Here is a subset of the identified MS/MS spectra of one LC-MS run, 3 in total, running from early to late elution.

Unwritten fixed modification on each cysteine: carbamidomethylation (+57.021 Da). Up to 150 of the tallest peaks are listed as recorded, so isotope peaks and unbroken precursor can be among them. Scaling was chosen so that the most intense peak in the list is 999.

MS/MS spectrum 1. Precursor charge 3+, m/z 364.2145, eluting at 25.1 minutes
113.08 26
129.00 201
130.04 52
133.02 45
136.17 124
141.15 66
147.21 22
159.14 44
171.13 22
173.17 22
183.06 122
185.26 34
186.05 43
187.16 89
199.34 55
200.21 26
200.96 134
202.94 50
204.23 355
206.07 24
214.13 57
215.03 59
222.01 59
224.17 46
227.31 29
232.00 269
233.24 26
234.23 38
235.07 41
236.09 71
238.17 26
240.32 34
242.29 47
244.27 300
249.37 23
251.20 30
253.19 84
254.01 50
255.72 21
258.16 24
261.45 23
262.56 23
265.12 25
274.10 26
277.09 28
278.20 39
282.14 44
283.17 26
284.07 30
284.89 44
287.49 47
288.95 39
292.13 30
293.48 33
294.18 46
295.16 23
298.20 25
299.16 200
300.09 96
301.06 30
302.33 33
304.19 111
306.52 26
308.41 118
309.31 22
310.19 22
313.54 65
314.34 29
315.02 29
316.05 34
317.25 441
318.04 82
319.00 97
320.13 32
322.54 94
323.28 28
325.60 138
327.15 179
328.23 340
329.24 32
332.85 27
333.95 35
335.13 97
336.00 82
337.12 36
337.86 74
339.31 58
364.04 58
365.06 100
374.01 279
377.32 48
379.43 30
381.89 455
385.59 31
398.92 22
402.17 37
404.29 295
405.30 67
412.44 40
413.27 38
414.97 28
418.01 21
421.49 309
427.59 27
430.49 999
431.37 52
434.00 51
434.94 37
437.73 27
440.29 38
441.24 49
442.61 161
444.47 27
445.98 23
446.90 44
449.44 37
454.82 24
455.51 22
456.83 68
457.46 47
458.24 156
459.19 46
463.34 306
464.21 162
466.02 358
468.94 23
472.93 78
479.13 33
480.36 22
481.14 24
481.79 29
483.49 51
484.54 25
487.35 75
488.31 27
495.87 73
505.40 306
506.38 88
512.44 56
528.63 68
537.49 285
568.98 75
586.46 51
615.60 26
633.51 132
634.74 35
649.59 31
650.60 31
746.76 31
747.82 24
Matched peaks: y2 = 204.23; y4 = 404.29; y5 = 505.40; y5++ = 253.19; y6 = 633.51; y7++ = 374.01; y8++ = 430.49; y9++ = 466.02; b2 = 232.00; b4 = 458.24; b5 = 586.46; y2-NH3 = 187.16; y3-H2O = 299.16; y6-H2O++ = 308.41; b3-H2O = 327.15; y4 iso1 = 405.30; b4 iso1 = 459.19; y5 iso1 = 506.38
What it could be:
#1 CAIIKTSLGK - confident, 99%

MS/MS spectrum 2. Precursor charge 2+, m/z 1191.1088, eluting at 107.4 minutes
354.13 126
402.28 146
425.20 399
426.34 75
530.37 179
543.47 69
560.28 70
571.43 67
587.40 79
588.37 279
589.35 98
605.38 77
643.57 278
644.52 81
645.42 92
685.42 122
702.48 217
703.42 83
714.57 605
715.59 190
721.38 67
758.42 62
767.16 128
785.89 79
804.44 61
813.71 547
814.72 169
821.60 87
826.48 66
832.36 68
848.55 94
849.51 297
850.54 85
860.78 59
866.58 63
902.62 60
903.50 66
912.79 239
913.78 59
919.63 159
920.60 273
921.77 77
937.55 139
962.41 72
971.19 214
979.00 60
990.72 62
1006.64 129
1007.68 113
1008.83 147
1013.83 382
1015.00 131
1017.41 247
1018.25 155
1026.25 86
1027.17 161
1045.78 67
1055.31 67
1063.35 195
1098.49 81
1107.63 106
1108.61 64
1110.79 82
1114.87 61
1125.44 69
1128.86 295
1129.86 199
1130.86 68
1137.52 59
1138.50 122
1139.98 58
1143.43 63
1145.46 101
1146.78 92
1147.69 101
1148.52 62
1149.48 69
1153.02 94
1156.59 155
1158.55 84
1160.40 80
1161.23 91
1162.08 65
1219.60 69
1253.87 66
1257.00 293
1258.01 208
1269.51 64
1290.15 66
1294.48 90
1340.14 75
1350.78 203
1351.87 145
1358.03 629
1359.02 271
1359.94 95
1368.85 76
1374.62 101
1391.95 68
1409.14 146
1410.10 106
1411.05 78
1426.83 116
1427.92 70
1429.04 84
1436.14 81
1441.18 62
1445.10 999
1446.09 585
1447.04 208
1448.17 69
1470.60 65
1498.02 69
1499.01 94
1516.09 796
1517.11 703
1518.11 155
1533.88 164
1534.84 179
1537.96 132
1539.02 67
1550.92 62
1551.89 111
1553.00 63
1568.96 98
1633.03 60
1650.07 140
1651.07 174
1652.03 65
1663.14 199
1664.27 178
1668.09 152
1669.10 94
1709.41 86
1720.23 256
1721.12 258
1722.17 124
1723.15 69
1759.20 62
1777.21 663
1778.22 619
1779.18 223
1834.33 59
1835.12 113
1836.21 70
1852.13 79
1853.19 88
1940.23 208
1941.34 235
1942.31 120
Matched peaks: y4 = 402.28; y5 = 530.37; y6 = 643.57; y7 = 714.57; y8 = 813.71; y9 = 912.79; y10 = 1013.83; y11 = 1128.86; y12 = 1257.00; y13 = 1358.03; y14 = 1445.10; y15 = 1516.09; y16 = 1663.14; y16++ = 832.36; y17 = 1720.23; y17++ = 860.78; y18 = 1777.21; y19 = 1940.23; y21++ = 1063.35; b5 = 605.38; b8 = 866.58; b9 = 937.55; b12 = 1253.87; b13 = 1368.85; b15 = 1568.96; b16 = 1668.09; b18 = 1852.13; y15-H2O = 1498.02; y15-NH3 = 1499.01; y18-H2O = 1759.20; b4-NH3 = 425.20; b5-H2O = 587.40; b5-NH3 = 588.37; b6-NH3 = 645.42; b7-NH3 = 702.48; b8-H2O = 848.55; b8-NH3 = 849.51; b9-H2O = 919.63; b9-NH3 = 920.60; b10-H2O = 1006.64; b11-H2O = 1107.63; b13-H2O = 1350.78; b15-H2O = 1550.92; b15-NH3 = 1551.89; b16-H2O = 1650.07; b18-NH3 = 1835.12; b4-NH3 iso1 = 426.34; b5-NH3 iso1 = 589.35; b7-NH3 iso1 = 703.42; y7 iso1 = 715.59; y8 iso1 = 814.72; b8-NH3 iso1 = 850.54; y9 iso1 = 913.78; b9-NH3 iso1 = 921.77; y10 iso1 = 1015.00; y11 iso1 = 1129.86; y12 iso1 = 1258.01; b13-H2O iso1 = 1351.87; y13 iso1 = 1359.02; y14 iso1 = 1446.09; y15 iso1 = 1517.11; b15-NH3 iso1 = 1553.00; y16 iso1 = 1664.27; b16 iso1 = 1669.10; y17 iso1 = 1721.12; y18 iso1 = 1778.22; b18-NH3 iso1 = 1836.21; b18 iso1 = 1853.19; y19 iso1 = 1941.34
What it could be:
#1 QQNAYGGFASTQDTVVALQALAK - confident, 99%

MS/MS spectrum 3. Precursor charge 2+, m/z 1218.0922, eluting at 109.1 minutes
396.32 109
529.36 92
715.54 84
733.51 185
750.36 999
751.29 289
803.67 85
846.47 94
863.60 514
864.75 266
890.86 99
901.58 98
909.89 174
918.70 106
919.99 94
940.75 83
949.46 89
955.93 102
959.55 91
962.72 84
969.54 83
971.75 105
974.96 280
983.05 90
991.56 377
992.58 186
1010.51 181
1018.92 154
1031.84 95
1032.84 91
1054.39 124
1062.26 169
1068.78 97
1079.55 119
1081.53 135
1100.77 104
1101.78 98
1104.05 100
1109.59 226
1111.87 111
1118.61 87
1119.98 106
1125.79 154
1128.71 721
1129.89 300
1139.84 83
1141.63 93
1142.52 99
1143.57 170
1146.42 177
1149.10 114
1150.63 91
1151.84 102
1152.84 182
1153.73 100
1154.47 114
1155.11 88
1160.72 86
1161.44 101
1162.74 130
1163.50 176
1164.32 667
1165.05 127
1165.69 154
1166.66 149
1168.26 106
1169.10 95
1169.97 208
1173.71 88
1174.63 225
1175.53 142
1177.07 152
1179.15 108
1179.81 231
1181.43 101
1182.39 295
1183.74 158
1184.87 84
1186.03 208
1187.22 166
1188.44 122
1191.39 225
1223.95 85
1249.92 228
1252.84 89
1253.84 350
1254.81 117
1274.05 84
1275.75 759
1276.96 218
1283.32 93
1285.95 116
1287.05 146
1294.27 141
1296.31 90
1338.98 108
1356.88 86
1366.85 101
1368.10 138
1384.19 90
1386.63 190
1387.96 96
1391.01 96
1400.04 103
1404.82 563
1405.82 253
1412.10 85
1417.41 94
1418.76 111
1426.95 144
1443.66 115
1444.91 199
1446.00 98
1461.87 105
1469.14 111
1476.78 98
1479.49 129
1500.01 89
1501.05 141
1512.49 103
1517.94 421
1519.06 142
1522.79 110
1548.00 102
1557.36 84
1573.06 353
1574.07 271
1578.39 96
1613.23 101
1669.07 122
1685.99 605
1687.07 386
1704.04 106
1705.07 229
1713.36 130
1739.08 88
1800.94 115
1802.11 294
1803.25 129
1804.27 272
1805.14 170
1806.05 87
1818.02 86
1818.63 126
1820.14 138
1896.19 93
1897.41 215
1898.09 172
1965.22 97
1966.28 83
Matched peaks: y6 = 750.36; y7 = 863.60; y8 = 991.56; y9 = 1128.71; y10 = 1275.75; y11 = 1404.82; y12 = 1517.94; y13 = 1704.04; y14 = 1818.02; y15 = 1965.22; b8 = 918.70; b10 = 1160.72; b12 = 1444.91; b13 = 1573.06; b14 = 1685.99; y6-NH3 = 733.51; y14-NH3 = 1800.94; b7-NH3 = 715.54; b8-NH3 = 901.58; y6 iso1 = 751.29; y7 iso1 = 864.75; y8 iso1 = 992.58; y9 iso1 = 1129.89; y11 iso1 = 1405.82; b12 iso1 = 1446.00; y12 iso1 = 1519.06; b13 iso1 = 1574.07; b14 iso1 = 1687.07; y15 iso1 = 1966.28
What it could be:
#1 SIQAAFNWLEFHQLPNGCFR - confident, 99%

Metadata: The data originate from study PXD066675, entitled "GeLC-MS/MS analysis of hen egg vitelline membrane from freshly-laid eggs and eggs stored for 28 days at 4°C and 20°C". The sample was sourced from Gallus gallus. The study asks how the proteome of the hen egg vitelline membrane changes during 28 days of egg storage at 4 °C and at 20 °C. Membranes from freshly laid eggs and from stored eggs were pooled (six pools of four eggs per condition) and analysed by label-free GeLC-MS/MS in technical triplicate. The sample: strain: Lohmann Tradition laying hens; material: egg vitelline membrane; time: 28 days storage; treatment: storage at 4 °C. enzyme=trypsin. The mass spectrometer used for acquisition was LTQ Orbitrap Velos. The fragment scans are low resolution (about ±0.5 m/z).